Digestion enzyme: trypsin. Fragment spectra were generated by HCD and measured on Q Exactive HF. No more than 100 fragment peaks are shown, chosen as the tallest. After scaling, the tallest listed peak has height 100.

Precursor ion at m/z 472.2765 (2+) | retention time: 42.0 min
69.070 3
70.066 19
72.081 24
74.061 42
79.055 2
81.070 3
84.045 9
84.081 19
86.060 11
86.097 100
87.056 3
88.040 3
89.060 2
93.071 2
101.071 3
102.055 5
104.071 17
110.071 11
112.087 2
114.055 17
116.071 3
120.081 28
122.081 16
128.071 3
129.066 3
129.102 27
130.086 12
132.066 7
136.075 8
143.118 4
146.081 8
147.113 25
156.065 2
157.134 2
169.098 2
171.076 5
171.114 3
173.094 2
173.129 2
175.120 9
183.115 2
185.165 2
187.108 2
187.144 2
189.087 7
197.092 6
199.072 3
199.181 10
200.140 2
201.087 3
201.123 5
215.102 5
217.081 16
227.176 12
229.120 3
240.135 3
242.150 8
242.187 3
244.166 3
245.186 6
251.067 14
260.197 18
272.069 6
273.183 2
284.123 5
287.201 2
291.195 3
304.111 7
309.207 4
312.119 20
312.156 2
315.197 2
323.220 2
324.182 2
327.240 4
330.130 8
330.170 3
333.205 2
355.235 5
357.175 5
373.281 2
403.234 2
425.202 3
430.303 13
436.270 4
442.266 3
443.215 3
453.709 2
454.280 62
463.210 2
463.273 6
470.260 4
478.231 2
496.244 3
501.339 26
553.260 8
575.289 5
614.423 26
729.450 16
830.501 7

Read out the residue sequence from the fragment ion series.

From precursor m/z 472.2765 and charge 2+, the neutral mass comes to 942.538 Da.

y series, read from the C-terminus, starting from water plus a proton (19.018):
y1 147.113: +128.095 = K
y2 260.197: +113.084 = L/I
y3 373.281: +113.084 = L/I
y4 430.303: +57.022 = G
y5 501.339: +71.036 = A
y6 614.423: +113.084 = L/I
y7 729.450: +115.027 = D
y8 830.501: +101.051 = T
Subtract the last y ion from the whole peptide (MH+): 113.04 = A with the terminal +42.01

b ions in order from the N-terminus, measured from a proton (1.007):
b1 114.055: +113.048 = A with the terminal +42.01
b2 215.102: +101.047 = T
b3 330.130: +115.028 = D
b4 443.215: +113.085 = L/I

Matched to [+42.0106]-ATDLAGILK, 942.539 Da calc. The masses do not tell L from I, so that choice is not read from the ladders.

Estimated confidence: near certain
Peaks accounted for:
147.113  y1
260.197  y2
373.281  y3
430.303  y4
501.339  y5
614.423  y6
729.450  y7
830.501  y8
114.055  b1
215.102  b2
330.130  b3
443.215  b4
129.102  y1-H2O
130.086  y1-NH3
242.187  y2-H2O
197.092  b2-H2O
312.119  b3-H2O
425.202  b4-H2O
496.244  b5-H2O
553.260  b6-H2O
86.060  a1
187.108  a2
463.273  precursor-H2O++
242.150  internal-LAG
355.235  internal-LAGI
357.175  internal-DLAG
74.061  Imm-T
84.081  Imm-K-NH3
86.097  Imm-L/I
88.040  Imm-D